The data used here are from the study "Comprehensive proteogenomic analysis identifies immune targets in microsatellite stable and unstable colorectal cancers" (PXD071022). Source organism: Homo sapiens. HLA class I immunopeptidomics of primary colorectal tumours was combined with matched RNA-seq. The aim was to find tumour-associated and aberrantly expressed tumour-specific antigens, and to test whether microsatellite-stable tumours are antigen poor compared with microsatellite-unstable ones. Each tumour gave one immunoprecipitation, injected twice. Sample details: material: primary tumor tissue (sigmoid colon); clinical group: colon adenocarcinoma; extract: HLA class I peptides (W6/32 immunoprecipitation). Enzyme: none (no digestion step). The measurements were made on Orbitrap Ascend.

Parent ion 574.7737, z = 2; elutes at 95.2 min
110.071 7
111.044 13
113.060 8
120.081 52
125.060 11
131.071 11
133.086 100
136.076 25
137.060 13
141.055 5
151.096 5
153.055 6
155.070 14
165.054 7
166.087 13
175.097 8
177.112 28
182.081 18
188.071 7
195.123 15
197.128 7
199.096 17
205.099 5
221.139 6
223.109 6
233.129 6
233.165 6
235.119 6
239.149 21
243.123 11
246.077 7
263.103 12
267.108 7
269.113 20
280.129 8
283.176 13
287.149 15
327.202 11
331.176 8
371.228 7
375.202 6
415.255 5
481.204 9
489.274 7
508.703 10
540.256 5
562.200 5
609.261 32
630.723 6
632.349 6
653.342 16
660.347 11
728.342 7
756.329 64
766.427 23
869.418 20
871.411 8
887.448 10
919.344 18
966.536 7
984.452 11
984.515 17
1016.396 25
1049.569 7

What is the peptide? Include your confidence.
HEVDQFLNF (secure)

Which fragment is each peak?
166.087 -> y1, 280.129 -> y2, 267.108 -> b2, 481.204 -> b4, 609.261 -> b5, 756.329 -> b6, 869.418 -> b7, 263.103 -> y2-NH3, 375.202 -> y3-H2O, 110.071 -> imm. H, 120.081 -> imm. F

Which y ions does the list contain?
y1 and y2.

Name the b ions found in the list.
b2, b4, b5, b6 and b7.